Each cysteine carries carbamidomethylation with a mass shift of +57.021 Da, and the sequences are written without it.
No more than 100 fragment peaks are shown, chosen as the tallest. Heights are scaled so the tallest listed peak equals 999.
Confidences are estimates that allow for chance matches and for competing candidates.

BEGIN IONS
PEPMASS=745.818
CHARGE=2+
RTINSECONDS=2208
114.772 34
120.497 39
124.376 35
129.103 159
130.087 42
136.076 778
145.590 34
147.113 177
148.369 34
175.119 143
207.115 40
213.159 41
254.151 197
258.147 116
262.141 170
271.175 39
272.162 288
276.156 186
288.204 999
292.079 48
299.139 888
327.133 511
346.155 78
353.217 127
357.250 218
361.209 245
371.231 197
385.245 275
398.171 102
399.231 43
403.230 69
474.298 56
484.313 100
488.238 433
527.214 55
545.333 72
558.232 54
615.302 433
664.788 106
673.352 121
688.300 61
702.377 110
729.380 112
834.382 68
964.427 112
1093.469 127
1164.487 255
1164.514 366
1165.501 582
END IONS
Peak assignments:
129.103 y1-H2O
130.087 y1-NH3
136.076 Imm-Y
147.113 y1
258.147 y2-H2O
276.156 y2
292.079 internal-MC
299.139 a2
327.133 b2
346.155 internal-CGK
398.171 b3
488.238 y4
527.214 b4
673.352 y6
964.427 y8
1093.469 y9
1164.514 y10
Candidate: YYAEMCGKPDEK
Estimated confidence: 99%
Alternatives: none
PTMs: only the fixed ones
Formula: C64H95N15O22S2
Bonds covered: 7 of 11
Source protein: AT28824p (Pgm2a, Q86NU8)
Protein positions: 598-609
Stretches of unproven order: M5-C6, G7-K8, P9-D10

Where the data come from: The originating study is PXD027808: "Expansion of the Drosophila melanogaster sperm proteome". Species sampled: Drosophila melanogaster. Recorded for this sample: strain: w1118; material: sperm from seminal vesicles; time: 7 days old; medium: cornmeal medium. The digesting enzyme was trypsin. The spectra were recorded on Q Exactive.